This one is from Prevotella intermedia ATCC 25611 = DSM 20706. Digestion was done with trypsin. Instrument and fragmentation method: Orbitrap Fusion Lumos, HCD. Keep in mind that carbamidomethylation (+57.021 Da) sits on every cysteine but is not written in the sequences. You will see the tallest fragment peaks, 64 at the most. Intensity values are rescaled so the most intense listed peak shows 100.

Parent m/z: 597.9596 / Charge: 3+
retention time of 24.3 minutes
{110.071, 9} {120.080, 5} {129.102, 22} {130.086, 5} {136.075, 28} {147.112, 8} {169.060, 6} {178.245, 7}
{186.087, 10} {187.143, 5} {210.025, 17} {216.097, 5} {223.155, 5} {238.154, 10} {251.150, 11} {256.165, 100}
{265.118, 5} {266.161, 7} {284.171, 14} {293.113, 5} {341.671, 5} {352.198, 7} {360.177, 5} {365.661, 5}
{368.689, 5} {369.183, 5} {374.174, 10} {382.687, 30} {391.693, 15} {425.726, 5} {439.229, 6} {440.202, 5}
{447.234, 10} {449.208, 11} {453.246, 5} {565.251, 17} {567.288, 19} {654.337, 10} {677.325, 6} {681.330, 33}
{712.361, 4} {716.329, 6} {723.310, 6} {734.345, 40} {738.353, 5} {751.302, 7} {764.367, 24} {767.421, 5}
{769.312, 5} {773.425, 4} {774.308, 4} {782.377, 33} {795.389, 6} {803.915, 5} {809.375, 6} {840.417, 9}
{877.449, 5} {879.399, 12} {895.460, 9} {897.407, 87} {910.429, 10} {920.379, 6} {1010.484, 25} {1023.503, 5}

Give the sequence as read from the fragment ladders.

Precursor at m/z 597.9596 and 3+, hence neutral mass 1790.857 Da.

y series, read from the C-terminus, starting from water plus a proton (19.018):
y1 147.112: +128.094 = K
y2 284.171: +137.059 = H
y3 447.234: +163.063 = Y
y5 677.325: +230.091 = a mass that would fit E + T, or M + V
y6 734.345: +57.020 = G
y7 897.407: +163.062 = Y
y8 1010.484: +113.077 = L/I
What remains between the final y ion and the whole peptide (MH+)? 781.38 = a gap that this step does not resolve

b series from the N-terminal end, starting value H+ (1.007):
b2 251.150: +250.143 = a mass that would fit H + L/I
b3 352.198: +101.048 = T
b4 453.246: +101.048 = T
b5 567.288: +114.042 = N
b6 681.330: +114.042 = N
b7 782.377: +101.047 = T
b8 895.460: +113.083 = L/I

Together the steps give [250.143]TTNNTLYG[230.091]YHK, with each open stretch written as its mass. Mass does not tell L from I, so L stands for either.

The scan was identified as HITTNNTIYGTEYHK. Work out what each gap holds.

- HI: calculated 250.143, observed 250.143
- TE: calculated 230.090, observed 230.091
The peptide's calculated mass is 1790.859 Da.

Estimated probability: 0.99
Assignments: {"110.07": "immonium H", "129.10": "y_1-H2O", "130.09": "y_1-NH3", "136.08": "immonium Y", "147.11": "y_1", "216.10": "internal TN", "223.16": "a_2", "251.15": "b_2", "265.12": "internal EY-CO", "266.16": "y_2-H2O", "284.17": "y_2", "293.11": "internal EY", "352.20": "b_3", "382.69": "b_7-H2O(2+)", "391.69": "b_7(2+)", "439.23": "b_8-H2O(2+)", "440.20": "y_7-H2O(2+)", "447.23": "y_3", "449.21": "y_7(2+)", "453.25": "b_4", "567.29": "b_5", "677.33": "y_5", "681.33": "b_6", "716.33": "y_6-H2O", "734.35": "y_6", "764.37": "b_7-H2O", "782.38": "b_7", "877.45": "b_8-H2O", "879.40": "y_7-H2O", "895.46": "b_8", "897.41": "y_7", "1010.48": "y_8"}